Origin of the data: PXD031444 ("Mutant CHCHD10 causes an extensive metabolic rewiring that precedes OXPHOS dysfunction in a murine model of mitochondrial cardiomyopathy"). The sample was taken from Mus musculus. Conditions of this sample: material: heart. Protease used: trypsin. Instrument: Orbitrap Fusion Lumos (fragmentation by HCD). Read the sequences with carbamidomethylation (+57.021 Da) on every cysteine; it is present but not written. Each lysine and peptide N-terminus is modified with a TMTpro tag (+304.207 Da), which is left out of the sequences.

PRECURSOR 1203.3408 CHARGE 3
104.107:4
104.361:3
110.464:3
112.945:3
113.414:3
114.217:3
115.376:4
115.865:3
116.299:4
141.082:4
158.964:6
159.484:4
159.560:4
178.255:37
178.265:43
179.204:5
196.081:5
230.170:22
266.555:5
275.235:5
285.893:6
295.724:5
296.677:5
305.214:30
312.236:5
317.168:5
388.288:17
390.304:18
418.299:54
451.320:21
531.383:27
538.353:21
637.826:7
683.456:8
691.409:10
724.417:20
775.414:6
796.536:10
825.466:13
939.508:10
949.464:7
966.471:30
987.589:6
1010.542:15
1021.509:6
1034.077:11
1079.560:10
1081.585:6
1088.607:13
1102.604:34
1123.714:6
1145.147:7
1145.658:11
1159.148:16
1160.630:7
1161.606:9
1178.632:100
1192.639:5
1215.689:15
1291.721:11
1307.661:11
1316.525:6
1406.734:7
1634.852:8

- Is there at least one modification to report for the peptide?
  None to report.

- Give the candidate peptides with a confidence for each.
  * LICCDILDVLDKHLIPAANTGESK: 0.99

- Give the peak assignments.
  305.214 is intact tag; 390.304 is a1; 418.299 is b1; 451.320 is y1; 531.383 is b2; 538.353 is y2; 683.456 is internal-KHL; 691.409 is b3; 724.417 is y4; 796.536 is internal-KHLI; 825.466 is y5; 939.508 is y6; 966.471 is b5; 987.589 is y13 2+; 1010.542 is y7; 1034.077 is b12 2+; 1079.560 is b6; 1081.585 is y8; 1102.604 is b13 2+; 1159.148 is b14 2+; 1160.630 is y9-H2O; 1161.606 is y9-NH3; 1178.632 is y9; 1192.639 is b7; 1215.689 is b15 2+; 1291.721 is y10; 1307.661 is b8; 1406.734 is b9; 1634.852 is b11